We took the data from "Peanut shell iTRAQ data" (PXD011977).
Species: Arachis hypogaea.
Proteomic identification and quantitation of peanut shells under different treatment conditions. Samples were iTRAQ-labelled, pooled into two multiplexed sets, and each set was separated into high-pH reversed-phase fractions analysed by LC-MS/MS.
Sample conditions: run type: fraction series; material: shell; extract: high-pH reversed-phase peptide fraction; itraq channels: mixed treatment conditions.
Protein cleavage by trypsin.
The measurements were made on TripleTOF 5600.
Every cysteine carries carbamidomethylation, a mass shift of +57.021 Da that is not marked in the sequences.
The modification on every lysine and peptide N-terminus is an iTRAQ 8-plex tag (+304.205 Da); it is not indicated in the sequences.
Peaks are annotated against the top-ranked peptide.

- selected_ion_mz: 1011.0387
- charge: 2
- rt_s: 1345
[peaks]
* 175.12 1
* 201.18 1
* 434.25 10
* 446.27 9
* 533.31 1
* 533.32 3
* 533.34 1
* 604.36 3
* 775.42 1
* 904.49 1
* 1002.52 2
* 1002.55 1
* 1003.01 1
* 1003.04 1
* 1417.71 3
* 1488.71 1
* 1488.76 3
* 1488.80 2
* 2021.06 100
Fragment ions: y1+ = 175.12, y4+ = 446.27, y13+ = 1417.71, y14+ = 1488.71, b1+ = 434.25, b2+ = 533.32, b3+ = 604.36, b5+ = 775.42, precursor-NH3++ = 1002.52
Proposed peptides:
* EVAGNENSLEIDSLAR (confidence 90%)
Share of listed intensity explained: 23%
Backbone bonds with an ion: 6 of 15
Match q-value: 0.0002
Residues the ladder does not order: G4-N5, E6-D12, S13-A15